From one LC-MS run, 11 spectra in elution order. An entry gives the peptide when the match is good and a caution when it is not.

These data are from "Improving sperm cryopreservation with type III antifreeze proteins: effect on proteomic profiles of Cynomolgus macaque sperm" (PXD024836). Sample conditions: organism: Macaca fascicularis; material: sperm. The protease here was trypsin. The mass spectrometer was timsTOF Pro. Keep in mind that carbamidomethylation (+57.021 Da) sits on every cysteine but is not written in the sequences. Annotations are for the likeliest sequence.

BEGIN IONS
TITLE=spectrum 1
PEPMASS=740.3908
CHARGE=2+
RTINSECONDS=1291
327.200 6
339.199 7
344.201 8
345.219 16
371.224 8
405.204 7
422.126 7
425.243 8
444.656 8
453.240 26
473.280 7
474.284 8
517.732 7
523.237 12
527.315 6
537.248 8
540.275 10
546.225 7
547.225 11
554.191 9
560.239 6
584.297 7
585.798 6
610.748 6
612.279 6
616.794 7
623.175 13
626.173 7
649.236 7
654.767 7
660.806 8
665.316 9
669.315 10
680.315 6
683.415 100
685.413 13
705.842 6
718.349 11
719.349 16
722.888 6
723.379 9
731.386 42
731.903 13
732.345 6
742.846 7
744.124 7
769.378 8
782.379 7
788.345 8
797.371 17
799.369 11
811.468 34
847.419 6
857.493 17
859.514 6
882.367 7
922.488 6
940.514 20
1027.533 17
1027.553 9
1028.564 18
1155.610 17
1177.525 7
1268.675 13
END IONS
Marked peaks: 683.415: y6; 731.386: precursor-H2O(2+); 811.468: y7; 453.240: b4; 940.514: y8; 797.371: b7; 1155.610: y10; 345.219: y3; 1268.675: y11; 523.237: b5-NH3; 669.315: b6; 540.275: b5; 1027.553: y9; 769.378: a7; 473.280: y4; 339.199: QPL internal; 922.488: y8-H2O
Shortlist:
- QT[Dehydrated]LQSEQPLQVAR [very likely, 85%]

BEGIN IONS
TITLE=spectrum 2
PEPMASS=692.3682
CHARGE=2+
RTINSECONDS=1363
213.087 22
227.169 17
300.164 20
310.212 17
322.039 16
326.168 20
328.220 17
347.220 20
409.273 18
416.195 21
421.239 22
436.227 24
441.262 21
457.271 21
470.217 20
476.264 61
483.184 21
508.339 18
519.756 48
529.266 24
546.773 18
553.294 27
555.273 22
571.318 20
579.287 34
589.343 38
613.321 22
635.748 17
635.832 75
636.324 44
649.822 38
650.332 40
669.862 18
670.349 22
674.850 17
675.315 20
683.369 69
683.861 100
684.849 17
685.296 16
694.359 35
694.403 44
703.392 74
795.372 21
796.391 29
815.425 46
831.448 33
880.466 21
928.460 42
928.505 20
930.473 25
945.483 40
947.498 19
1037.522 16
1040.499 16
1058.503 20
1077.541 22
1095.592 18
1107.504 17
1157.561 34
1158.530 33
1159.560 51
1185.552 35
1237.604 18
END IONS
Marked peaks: 683.861: precursor-NH3(2+); 635.832: y11(2+); 703.392: y6; 683.369: precursor-H2O(2+); 476.264: y4; 519.756: y9-H2O(2+); 928.460: y8-NH3; 945.483: y8; 589.343: y5; 1157.561: y10; 579.287: y10(2+); 831.448: y7; 553.294: b5; 421.239: b4-H2O; 347.220: y3; 326.168: LTE[Dehydrated] internal; 227.169: b2; 310.212: b3-H2O; 328.220: b3; 1037.522: b9
Shortlist:
- LLTE[Dehydrated]NQNLETVK [likely, 75%]
- LLT[Dehydrated]ENQNLETVK [long shot, 15%]

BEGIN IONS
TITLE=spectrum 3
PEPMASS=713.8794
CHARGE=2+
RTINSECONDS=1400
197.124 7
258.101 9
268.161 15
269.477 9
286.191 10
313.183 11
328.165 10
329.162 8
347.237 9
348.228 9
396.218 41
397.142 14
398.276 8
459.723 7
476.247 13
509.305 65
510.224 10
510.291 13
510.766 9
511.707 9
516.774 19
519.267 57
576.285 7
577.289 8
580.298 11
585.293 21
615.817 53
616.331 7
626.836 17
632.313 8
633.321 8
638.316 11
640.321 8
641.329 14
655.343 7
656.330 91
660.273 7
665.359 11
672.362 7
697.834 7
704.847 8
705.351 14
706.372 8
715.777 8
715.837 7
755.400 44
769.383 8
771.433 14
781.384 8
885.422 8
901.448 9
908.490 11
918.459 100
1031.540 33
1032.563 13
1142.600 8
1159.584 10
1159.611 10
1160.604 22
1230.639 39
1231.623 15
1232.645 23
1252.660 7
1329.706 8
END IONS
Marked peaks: 918.459: y8; 656.330: y6; 509.305: b5; 519.267: y5; 615.817: y11(2+); 755.400: y7; 396.218: b4; 1230.639: y11; 1031.540: y9; 268.161: b3; 771.433: b7; 397.142: HGDS internal; 476.247: AQIY internal; 665.359: y12(2+); 580.298: y10(2+); 313.183: AQI internal; 638.316: y6-H2O; 908.490: b8; 1159.611: y10; 901.448: y8-NH3; 632.313: b12-NH3(2+); 1329.706: y12; 672.362: b6; 655.343: b6-NH3; 197.124: b2
Shortlist:
- PVAQIYVHGDSLK [near certain, 99%]

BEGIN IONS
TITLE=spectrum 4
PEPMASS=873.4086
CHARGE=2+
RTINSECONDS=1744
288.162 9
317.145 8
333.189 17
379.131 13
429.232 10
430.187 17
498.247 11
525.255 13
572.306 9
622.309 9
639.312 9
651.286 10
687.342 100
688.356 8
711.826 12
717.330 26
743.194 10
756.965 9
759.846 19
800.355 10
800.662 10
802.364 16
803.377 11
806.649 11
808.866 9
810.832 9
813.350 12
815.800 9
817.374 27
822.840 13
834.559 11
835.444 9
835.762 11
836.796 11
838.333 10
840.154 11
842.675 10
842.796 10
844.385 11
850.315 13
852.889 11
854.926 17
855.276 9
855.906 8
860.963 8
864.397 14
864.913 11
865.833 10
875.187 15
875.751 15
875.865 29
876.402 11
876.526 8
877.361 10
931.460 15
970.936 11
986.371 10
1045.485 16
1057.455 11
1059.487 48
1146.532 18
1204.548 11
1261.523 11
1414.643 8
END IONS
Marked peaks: 687.342: y5; 1059.487: b10; 759.846: y13(2+); 1146.532: y9; 430.187: b4; 333.189: y2; 802.364: y6; 1045.485: y8; 864.397: precursor-H2O(2+); 525.255: b5-H2O; 800.355: b14(2+); 1414.643: y12-NH3
Shortlist:
- LNSDIGTDKDPEQWK [near certain, 99%]

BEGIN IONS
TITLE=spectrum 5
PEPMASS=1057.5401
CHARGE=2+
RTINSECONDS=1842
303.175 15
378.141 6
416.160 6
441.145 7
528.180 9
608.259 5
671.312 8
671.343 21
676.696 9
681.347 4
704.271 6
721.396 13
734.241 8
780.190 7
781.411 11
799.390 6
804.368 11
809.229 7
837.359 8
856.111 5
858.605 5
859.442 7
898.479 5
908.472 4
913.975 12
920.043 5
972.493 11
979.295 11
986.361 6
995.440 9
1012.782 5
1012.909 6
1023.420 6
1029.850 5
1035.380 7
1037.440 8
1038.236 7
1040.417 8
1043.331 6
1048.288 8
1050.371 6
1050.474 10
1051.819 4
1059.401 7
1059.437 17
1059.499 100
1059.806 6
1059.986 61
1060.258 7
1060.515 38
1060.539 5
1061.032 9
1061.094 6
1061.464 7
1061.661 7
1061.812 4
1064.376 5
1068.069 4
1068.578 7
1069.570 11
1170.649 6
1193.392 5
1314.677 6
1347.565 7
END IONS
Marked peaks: 671.343: y6; 303.175: y2; 913.975: y17-H2O(2+); 972.493: y18(2+); 1068.578: y10; 799.390: y7; 898.479: y8; 681.347: b7
Shortlist:
- GLVQPGEVQ[Deamidated]HGLVQPGVDQR [toss-up, 40%]
- GLVQ[Deamidated]PGEVQHGLVQPGVDQR [long shot, 10%]

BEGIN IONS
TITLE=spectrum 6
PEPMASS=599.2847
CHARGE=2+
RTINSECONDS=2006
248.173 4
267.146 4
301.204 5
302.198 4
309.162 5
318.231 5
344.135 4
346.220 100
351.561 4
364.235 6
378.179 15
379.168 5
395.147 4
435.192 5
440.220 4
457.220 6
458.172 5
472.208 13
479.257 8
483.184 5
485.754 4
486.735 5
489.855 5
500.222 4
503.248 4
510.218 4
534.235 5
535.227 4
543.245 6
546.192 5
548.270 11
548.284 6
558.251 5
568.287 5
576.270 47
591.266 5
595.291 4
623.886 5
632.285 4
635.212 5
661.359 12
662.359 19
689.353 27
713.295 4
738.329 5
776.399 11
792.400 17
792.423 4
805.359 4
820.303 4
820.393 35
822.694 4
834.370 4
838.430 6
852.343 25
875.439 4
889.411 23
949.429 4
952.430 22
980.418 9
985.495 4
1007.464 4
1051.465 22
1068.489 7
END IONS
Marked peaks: 346.220: b3-H2O; 576.270: b5; 820.393: b7; 689.353: b6; 952.430: a8; 1051.465: b9; 792.400: a7; 378.179: y3; 661.359: a6; 980.418: b8; 479.257: b4; 364.235: b3; 558.251: b5-H2O
Shortlist:
- HILDD[Dehydrated]IMCAK [very likely, 85%]

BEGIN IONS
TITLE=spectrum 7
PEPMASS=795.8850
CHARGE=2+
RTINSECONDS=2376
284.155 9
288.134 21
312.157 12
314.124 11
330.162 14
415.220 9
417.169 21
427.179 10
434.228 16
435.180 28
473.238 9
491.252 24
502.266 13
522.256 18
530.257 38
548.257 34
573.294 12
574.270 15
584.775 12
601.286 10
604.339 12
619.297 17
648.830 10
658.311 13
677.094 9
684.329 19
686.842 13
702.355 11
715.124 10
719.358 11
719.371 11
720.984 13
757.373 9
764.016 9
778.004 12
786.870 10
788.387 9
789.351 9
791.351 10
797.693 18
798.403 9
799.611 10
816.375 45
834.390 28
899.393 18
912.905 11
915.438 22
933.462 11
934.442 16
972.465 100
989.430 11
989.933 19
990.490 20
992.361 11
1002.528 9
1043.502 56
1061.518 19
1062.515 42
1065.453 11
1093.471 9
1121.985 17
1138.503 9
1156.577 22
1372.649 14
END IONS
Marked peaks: 972.465: y10; 1043.502: y11; 816.375: y8; 530.257: b5-H2O; 548.257: b5; 435.180: b4; 491.252: y5; 915.438: y9; 1156.577: y12; 288.134: b3-H2O; 417.169: b4-H2O; 522.256: y11(2+); 619.297: b6; 434.228: y4; 1372.649: y14; 330.162: SEI internal; 658.311: b7-H2O; 686.842: y14(2+); 604.339: y6; 702.355: y7-NH3; 719.371: y7; 601.286: b6-H2O; 786.870: precursor-H2O(2+); 473.238: y5-H2O; 757.373: b8-H2O
Shortlist:
- FASEIAGVD[Dehydrated]DLGTTGR [likely, 80%]
- FASEIAGVDD[Dehydrated]LGTTGR [long shot, 5%]

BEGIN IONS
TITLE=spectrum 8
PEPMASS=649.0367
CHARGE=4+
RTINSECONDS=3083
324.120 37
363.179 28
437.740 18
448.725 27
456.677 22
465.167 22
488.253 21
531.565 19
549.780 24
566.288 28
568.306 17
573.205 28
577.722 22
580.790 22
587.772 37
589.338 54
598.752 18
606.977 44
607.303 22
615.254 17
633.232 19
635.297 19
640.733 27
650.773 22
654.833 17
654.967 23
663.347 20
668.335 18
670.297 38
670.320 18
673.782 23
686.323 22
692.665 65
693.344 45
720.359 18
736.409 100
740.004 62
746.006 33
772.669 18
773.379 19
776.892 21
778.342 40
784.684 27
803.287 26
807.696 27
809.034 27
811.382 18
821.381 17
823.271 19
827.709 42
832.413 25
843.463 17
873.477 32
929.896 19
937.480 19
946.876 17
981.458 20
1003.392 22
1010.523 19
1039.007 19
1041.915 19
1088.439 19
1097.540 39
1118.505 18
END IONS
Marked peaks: 736.409: y6; 589.338: y5; 1097.540: y9; 873.477: y7; 363.179: y3; 807.696: y20(3+); 832.413: y14-NH3(2+); 577.722: b10(2+); 776.892: y13(2+); 1010.523: y8; 720.359: y12(2+)
Shortlist:
- N[Deamidated]GADCPCHQLDNLSHHFLIMGR [likely, 70%]
- NGADCPCHQ[Deamidated]LDNLSHHFLIMGR [long shot, 10%]

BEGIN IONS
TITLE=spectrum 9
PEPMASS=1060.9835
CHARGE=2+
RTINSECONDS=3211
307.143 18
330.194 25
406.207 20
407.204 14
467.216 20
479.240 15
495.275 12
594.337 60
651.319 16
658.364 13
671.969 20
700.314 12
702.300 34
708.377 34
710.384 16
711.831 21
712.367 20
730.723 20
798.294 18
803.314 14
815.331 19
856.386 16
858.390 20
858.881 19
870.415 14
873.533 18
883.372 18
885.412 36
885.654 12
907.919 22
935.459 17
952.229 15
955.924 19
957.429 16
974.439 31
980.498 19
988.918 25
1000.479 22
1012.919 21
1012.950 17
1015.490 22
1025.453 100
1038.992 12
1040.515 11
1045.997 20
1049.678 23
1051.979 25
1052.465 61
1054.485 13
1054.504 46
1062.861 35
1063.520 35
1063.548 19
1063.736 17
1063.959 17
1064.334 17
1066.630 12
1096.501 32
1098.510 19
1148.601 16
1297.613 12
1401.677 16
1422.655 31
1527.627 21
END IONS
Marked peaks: 1025.453: b9; 1052.465: precursor-NH3(2+); 594.337: b5; 708.377: b6; 1096.501: y9; 1051.979: precursor-H2O(2+); 907.919: b16(2+); 1527.627: y13; 858.390: b15(2+); 406.207: y3; 955.924: y16(2+); 307.143: y2; 870.415: y7; 495.275: b4; 700.314: y5
Shortlist:
- PIFHVNSDDPEAVMYVCK [near certain, 99%]

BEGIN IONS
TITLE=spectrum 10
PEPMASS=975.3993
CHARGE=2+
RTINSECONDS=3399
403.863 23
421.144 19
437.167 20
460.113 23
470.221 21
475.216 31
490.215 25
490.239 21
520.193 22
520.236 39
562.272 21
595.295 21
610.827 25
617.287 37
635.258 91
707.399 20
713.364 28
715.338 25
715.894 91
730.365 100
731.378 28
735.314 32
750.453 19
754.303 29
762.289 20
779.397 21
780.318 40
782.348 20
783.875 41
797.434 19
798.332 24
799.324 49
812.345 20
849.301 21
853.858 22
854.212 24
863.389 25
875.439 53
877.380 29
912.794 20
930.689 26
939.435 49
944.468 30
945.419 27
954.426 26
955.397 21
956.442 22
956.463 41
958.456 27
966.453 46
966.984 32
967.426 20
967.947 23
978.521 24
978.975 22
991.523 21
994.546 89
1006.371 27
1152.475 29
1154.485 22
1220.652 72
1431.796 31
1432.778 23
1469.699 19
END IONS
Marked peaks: 635.258: b6; 780.318: b7-H2O; 877.380: b8-H2O; 1152.475: y9; 798.332: b7; 470.221: b5-CH4SO; 812.345: y6; 421.144: b4
Shortlist:
- GTDM[Oxidation]ITYPNECTLCMK [toss-up, 45%]

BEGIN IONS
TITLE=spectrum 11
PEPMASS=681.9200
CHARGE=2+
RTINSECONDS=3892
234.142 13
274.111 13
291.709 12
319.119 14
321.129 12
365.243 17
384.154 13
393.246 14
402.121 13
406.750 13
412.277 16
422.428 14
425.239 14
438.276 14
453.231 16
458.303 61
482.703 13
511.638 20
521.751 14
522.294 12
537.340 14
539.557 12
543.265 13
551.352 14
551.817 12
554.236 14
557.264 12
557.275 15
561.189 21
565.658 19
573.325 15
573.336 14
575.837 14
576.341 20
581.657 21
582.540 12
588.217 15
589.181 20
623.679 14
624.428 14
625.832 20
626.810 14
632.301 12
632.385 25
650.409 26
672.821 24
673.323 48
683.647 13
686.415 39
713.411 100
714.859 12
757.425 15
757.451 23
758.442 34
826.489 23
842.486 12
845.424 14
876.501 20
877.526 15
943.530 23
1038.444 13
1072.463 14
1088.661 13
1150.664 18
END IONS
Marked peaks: 713.411: y6; 650.409: b7; 632.385: y12(2+); 826.489: y7; 1150.664: y11; 537.340: b6; 575.837: y11(2+); 1088.661: b11
Shortlist:
- VLGAT[Dehydrated]LLPDLIQK [long shot, 30%]